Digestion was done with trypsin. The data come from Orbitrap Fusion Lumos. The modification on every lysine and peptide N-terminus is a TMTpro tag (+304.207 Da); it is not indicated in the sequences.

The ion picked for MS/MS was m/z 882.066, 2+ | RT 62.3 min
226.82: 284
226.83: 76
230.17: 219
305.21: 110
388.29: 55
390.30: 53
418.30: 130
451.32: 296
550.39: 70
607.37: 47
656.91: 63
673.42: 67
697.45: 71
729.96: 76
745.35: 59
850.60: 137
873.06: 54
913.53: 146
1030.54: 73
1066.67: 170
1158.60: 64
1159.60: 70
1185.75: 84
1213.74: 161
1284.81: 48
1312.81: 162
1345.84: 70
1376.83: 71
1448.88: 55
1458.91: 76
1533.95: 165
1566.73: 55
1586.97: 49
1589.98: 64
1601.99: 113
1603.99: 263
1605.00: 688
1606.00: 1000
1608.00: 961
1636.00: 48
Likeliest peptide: LKSEFVK, 98%
Chemical formula: C64[13C]21H142N12[15N]6O20
Monoisotopic mass: 1762.1174 Da
Bond coverage: 5 of 6
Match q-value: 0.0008
Protein: Alkylphosphonate utilization operon protein (phnA, Q6MJW4)
Position in protein: 110-116
Observed mass: 1762.117 Da
Peak annotations: 305.21 -> intact tag, 390.30 -> a1, 418.30 -> b1, 451.32 -> y1, 550.39 -> y2, 607.37 -> b5^2, 656.91 -> b6^2, 673.42 -> y6^2, 697.45 -> y3, 850.60 -> b2, 873.06 -> precursor-H2O^2, 913.53 -> y5, 1066.67 -> b4, 1185.75 -> a5, 1213.74 -> b5, 1284.81 -> a6, 1312.81 -> b6, 1345.84 -> y6